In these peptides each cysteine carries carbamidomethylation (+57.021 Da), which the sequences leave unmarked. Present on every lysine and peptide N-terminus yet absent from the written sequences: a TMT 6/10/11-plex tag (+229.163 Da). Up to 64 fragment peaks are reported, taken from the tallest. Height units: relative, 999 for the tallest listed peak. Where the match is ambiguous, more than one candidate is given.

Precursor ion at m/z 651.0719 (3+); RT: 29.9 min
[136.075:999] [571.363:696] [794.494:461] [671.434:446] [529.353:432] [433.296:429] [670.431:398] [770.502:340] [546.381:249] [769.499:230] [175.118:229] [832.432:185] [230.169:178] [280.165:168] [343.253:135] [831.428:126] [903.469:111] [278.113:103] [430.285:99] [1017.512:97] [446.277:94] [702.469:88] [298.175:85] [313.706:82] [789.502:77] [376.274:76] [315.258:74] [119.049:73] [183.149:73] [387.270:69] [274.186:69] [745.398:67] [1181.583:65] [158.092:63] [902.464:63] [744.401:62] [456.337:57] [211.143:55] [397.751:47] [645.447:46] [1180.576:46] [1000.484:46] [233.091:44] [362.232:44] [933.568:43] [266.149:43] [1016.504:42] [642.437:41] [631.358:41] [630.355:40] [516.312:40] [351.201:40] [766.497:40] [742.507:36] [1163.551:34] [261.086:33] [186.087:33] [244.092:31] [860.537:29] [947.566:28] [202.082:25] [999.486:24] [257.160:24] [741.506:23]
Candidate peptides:
- TVVPPAPLSASGVLGK	confident, 99%
PTMs: only the fixed ones | Molecular formula: C84[13C]8H157N19[15N]2O24 | Precursor error: +1.0 ppm | Matched intensity: 30% | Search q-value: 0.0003 | Protein: DNA ligase 1 (LIG1, A0A8V0XK84) | Protein's organism: Gallus gallus | Order not fixed by the main ion series: T1-V2, P4-A6, P7-L8
Matched peaks: y1 (376.274), y2 (433.296), y3 (546.381), y4 (645.447), y5 (702.469), y6 (789.502), y7 (860.537), y8 (947.566), b2 (430.285), b3 (529.353), b6 (794.494), a6 (766.497), internal-PPA (266.149), internal-PLS-H2O (280.165), internal-PLS (298.175), cleaved tag (230.169)

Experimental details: This sample is of Gallus gallus origin. Sample conditions: strain: specific-pathogen-free chicken; material: bursa of Fabricius; fraction: 5. Digested with trypsin. MS2 spectra: HCD, acquired on Q Exactive Plus.